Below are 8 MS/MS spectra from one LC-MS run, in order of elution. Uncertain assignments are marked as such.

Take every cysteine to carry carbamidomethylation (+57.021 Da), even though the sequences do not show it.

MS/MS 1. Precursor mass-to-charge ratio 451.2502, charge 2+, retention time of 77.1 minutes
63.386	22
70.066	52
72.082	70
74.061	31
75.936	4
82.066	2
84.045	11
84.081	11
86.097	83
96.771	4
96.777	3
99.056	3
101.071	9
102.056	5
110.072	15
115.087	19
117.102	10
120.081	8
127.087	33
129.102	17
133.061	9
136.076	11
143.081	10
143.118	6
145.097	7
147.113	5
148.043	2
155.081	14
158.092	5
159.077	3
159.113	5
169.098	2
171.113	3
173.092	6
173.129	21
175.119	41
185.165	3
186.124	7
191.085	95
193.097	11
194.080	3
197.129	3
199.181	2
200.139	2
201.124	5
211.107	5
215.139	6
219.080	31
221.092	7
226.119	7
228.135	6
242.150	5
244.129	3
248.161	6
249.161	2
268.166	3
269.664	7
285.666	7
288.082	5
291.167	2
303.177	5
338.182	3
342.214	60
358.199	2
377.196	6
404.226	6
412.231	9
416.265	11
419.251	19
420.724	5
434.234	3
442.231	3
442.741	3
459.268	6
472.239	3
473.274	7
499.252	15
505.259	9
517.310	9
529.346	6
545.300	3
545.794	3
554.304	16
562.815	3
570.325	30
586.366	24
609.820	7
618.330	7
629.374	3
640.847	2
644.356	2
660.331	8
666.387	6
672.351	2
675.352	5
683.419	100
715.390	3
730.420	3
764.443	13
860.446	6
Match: M[Oxidation]APGIIQR (99%)
Measured neutral mass: 900.486 Da
Fragment ions:
- 70.066: immonium P
- 84.045: immonium Q-17
- 86.097: immonium L/I
- 101.071: immonium Q
- 143.118: internal-GI-28
- 155.081: b2-64
- 158.092: y1-17
- 169.098: internal-AP
- 171.113: internal-GI
- 175.119: y1
- 191.085: a2
- 219.080: b2
- 226.119: internal-APG
- 242.150: internal-IQ
- 268.166: internal-PGI
- 303.177: y2
- 342.214: y6^2
- 416.265: y3
- 419.251: precursor-64^2
- 442.741: precursor-17^2
- 529.346: y4
- 586.366: y5
- 683.419: y6

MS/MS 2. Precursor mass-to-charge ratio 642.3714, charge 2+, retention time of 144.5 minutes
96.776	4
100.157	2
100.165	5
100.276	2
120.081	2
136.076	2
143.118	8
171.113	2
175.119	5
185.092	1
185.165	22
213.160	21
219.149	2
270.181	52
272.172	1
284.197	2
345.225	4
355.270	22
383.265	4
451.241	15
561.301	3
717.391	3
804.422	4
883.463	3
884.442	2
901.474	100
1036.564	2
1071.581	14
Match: VIGIPSGVTGVER (99%)
Measured neutral mass: 1282.728 Da
Fragment ions:
- 143.118: internal-IG-28
- 171.113: internal-IG
- 175.119: y1
- 185.092: internal-PS
- 185.165: a2
- 213.160: b2
- 270.181: b3
- 284.197: internal-IGI
- 355.270: a4
- 383.265: b4
- 451.241: y9^2
- 561.301: y5
- 717.391: y7
- 804.422: y8
- 883.463: y9-18
- 884.442: y9-17
- 901.474: y9
- 1071.581: y11

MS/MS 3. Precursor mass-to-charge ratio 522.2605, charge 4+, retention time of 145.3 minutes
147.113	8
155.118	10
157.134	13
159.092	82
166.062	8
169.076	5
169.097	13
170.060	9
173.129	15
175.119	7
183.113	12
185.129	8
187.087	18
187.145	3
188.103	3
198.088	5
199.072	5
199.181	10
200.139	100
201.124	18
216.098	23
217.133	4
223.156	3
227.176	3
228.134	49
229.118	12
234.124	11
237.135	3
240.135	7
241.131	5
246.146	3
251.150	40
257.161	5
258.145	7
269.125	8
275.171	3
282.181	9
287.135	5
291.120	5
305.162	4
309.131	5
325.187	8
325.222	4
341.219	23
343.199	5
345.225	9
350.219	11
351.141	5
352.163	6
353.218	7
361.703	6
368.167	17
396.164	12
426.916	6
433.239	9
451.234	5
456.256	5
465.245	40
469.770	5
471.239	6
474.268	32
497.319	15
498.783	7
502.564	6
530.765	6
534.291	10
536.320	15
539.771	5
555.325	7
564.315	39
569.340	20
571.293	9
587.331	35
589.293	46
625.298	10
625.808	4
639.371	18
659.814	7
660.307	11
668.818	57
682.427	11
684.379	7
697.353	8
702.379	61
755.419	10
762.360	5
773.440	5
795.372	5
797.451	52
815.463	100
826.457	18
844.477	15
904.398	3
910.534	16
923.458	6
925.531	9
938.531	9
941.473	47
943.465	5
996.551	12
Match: LHVDVWSGNHPFYTGTQK (99%)
Measured neutral mass: 2085.013 Da
Fragment ions:
- 147.113: y1
- 159.092: immonium W
- 223.156: a2
- 251.150: b2
- 257.161: y2-18
- 258.145: y2-17
- 269.125: internal-GTQ-18
- 275.171: y2
- 287.135: internal-GTQ
- 309.131: internal-GNH
- 350.219: b3
- 352.163: internal-HVD
- 396.164: internal-SGNH
- 433.239: y4
- 451.234: internal-HVDV
- 465.245: b4
- 471.239: y8^2
- 530.765: y9-18^2
- 534.291: y5
- 536.320: a5
- 539.771: y9^2
- 564.315: b5
- 625.298: y11^2
- 659.814: y12-18^2
- 660.307: y12-17^2
- 668.818: y12^2
- 697.353: y6
- 923.458: y8-18
- 941.473: y8

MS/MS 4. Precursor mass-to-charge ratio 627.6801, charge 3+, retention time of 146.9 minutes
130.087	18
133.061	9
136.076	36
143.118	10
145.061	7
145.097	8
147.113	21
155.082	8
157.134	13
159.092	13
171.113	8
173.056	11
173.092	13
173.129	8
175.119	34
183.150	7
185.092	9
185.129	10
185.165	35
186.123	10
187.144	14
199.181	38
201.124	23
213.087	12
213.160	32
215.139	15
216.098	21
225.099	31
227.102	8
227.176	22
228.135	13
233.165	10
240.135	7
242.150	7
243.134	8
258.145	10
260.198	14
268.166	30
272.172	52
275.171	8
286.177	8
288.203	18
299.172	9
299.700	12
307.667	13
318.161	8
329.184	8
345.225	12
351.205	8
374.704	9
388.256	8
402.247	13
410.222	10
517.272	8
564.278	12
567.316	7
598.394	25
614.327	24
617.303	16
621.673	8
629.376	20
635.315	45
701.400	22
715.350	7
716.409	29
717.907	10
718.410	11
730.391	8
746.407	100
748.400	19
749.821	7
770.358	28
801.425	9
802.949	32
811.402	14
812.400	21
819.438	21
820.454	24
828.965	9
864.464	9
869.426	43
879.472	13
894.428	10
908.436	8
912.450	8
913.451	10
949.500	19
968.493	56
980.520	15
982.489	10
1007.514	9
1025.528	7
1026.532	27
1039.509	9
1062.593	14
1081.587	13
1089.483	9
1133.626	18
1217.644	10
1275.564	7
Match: HSPELAIALETW[Oxidation]KEIK (70%); none of these (30%)
Measured neutral mass: 1880.018 Da
Fragment ions:
- 130.087: y1-17
- 147.113: y1
- 159.092: immonium W
- 225.099: b2
- 260.198: y2
- 318.161: b6^2
- 351.205: y5-18^2
- 374.704: b7^2
- 410.222: b8^2
- 564.278: b5
- 567.316: y9^2
- 617.303: b6-18
- 621.673: precursor-18^3
- 635.315: b6
- 701.400: y5-18
- 730.391: b7-18
- 748.400: b7
- 801.425: b8-18
- 819.438: b8
- 820.454: y6
- 828.965: y14^2
- 949.500: y7
- 1062.593: y8
- 1133.626: y9

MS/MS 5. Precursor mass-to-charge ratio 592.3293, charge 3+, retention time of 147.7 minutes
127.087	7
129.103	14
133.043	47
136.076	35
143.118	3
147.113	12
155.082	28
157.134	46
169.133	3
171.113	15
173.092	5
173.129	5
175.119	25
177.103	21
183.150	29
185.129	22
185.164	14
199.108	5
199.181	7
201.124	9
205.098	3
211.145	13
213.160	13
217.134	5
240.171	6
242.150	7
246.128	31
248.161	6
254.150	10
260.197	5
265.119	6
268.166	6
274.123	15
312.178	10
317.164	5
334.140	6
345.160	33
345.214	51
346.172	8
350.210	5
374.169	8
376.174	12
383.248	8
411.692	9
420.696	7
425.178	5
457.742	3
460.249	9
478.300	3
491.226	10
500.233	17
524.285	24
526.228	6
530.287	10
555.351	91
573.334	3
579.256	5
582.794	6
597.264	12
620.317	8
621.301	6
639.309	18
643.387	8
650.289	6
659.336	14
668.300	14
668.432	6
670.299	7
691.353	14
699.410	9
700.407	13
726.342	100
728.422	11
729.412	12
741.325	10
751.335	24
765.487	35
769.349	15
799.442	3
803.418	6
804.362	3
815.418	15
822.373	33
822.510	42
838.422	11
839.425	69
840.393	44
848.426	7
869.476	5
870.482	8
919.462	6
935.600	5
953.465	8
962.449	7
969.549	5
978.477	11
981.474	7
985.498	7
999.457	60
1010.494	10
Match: TADHTAATAIGPIPLPTK (99%)
Measured neutral mass: 1773.966 Da
Fragment ions:
- 129.103: y1-18
- 147.113: y1
- 155.082: b2-18
- 173.092: b2
- 242.150: internal-AIG
- 248.161: y2
- 268.166: internal-IGP
- 345.214: y3
- 376.174: b8-18^2
- 383.248: y7^2
- 411.692: b9-18^2
- 420.696: b9^2
- 425.178: b4
- 526.228: b5
- 555.351: y5
- 579.256: b6-18
- 597.264: b6
- 650.289: b7-18
- 659.336: b14^2
- 668.300: b7
- 668.432: y6
- 751.335: b8-18
- 765.487: y7
- 769.349: b8
- 822.373: b9-18
- 822.510: y8
- 840.393: b9
- 935.600: y9
- 953.465: b10
- 1010.494: b11

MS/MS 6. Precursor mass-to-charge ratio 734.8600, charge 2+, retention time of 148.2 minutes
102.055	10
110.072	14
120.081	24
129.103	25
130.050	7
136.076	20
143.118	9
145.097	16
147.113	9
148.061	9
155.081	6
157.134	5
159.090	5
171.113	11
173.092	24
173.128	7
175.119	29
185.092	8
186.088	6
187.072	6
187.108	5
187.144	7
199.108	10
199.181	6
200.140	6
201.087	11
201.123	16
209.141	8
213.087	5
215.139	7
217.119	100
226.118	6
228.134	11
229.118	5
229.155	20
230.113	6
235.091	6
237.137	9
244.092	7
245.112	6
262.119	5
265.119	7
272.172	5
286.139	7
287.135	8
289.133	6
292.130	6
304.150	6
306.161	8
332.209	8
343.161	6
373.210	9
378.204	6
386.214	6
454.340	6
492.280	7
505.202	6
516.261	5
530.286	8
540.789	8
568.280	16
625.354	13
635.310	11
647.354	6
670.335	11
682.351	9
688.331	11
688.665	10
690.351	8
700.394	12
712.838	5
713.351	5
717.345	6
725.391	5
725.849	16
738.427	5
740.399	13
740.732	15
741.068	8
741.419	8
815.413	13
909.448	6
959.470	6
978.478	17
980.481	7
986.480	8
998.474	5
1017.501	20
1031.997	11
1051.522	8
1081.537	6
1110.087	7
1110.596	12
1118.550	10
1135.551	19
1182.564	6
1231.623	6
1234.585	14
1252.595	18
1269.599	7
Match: EAPVHLFDAAGGSPT (99%)
Measured neutral mass: 1467.705 Da
Fragment ions:
- 102.055: a1
- 110.072: immonium H
- 120.081: immonium F
- 173.092: a2
- 186.088: internal-AGG
- 199.108: y2-18
- 201.087: b2
- 217.119: y2
- 286.139: y3-18
- 304.150: y3
- 343.161: y4-18
- 516.261: b5-18
- 647.354: b6
- 670.335: y14^2
- 725.849: precursor-18^2
- 909.448: b8
- 980.481: b9
- 1051.522: b10
- 1234.585: b13-18
- 1252.595: b13

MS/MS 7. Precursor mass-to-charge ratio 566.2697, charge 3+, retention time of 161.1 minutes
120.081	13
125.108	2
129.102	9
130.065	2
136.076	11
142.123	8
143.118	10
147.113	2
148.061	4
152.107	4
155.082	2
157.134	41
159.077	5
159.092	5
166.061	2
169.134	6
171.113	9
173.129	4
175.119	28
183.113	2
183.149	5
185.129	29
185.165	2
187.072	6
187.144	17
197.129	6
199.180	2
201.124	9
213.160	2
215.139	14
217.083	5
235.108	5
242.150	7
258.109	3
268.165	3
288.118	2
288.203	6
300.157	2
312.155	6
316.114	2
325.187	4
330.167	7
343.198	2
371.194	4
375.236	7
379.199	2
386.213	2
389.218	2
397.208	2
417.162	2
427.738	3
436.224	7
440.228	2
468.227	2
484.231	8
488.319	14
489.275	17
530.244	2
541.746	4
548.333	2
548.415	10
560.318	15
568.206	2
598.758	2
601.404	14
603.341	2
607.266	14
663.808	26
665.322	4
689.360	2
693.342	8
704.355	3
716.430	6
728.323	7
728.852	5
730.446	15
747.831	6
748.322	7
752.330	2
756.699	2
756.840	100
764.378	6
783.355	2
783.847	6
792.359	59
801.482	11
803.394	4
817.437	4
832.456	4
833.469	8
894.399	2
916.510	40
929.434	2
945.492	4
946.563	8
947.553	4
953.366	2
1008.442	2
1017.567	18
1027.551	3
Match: LAGELMDAANEAGSAVR, carrying a sodium ion in place of a proton (+21.982 Da) at an undetermined site (90%)
Measured neutral mass: 1695.787 Da
Fragment ions:
- 143.118: internal-AV-28
- 157.134: a2
- 159.077: internal-SA
- 171.113: internal-AV
- 175.119: y1
- 185.129: b2
- 187.072: internal-GE
- 242.150: b3
- 258.109: internal-AGE
- 300.157: internal-GEL
- 343.198: a4
- 371.194: b4
- 489.275: y5
- 541.746: y11^2
- 560.318: y6
- 598.758: y12-17^2
- 607.266: y12^2
- 663.808: y13^2
- 689.360: y7
- 728.323: y14^2
- 747.831: y15-18^2
- 748.322: y15-17^2
- 752.330: b7
- 756.840: y15^2
- 783.355: y16-18^2
- 783.847: y16-17^2
- 792.359: y16^2
- 803.394: y8
- 894.399: b9
- 1008.442: b10

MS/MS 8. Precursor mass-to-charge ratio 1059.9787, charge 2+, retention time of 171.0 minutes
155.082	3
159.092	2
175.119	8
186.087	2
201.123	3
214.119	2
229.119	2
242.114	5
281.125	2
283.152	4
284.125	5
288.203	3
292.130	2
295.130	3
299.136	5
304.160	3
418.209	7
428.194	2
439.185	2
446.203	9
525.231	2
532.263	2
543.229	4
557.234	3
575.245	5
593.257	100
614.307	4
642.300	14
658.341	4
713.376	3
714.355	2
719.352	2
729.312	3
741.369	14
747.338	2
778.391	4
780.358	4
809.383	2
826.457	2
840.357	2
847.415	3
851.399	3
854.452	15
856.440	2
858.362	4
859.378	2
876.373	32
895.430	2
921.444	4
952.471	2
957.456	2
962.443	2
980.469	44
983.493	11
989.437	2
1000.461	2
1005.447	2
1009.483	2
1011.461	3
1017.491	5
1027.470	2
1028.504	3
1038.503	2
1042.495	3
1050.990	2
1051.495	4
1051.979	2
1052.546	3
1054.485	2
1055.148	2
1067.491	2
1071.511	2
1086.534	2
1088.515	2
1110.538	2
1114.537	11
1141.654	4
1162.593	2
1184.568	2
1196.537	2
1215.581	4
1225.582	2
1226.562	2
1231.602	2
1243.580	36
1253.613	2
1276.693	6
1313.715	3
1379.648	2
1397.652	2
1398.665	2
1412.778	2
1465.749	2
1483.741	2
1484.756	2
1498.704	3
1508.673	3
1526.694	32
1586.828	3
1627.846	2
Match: GQYGHVVIEMEPGEPGSGFE (99%)
Measured neutral mass: 2117.943 Da
Fragment ions:
- 155.082: internal-PG
- 186.087: b2
- 242.114: internal-PGS
- 284.125: internal-EPG
- 292.130: internal-QY
- 295.130: y2
- 299.136: internal-PGSG
- 439.185: y4
- 446.203: internal-PGSGF
- 525.231: internal-PGEPGS
- 543.229: b5
- 575.245: y6-18
- 593.257: y6
- 614.307: a6
- 642.300: b6
- 713.376: a7
- 741.369: b7
- 826.457: a8
- 854.452: b8
- 858.362: y9-18
- 876.373: y9
- 983.493: b9
- 1086.534: a10
- 1114.537: b10
- 1215.581: a11
- 1226.562: b11-17
- 1243.580: b11
- 1379.648: b13-18
- 1397.652: b13
- 1398.665: b13 13C
- 1498.704: a14
- 1508.673: b14-18
- 1526.694: b14

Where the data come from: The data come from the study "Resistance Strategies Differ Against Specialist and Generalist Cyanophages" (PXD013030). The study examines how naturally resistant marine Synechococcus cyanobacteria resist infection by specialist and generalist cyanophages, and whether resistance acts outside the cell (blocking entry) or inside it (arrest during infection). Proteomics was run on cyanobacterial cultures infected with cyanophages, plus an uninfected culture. Proteins extracted in 2% SDC with sonication, reduced, alkylated and digested twice with trypsin, desalted on C18 tips; label-free reverse-phase nanoLC (180 min gradient) on a Q Exactive Plus, positive mode, top-10 HCD. Sample conditions: organism: Synechococcus; treatment: cyanophage infection. The protein sample was treated with trypsin for digestion. Spectra were acquired by HCD fragmentation.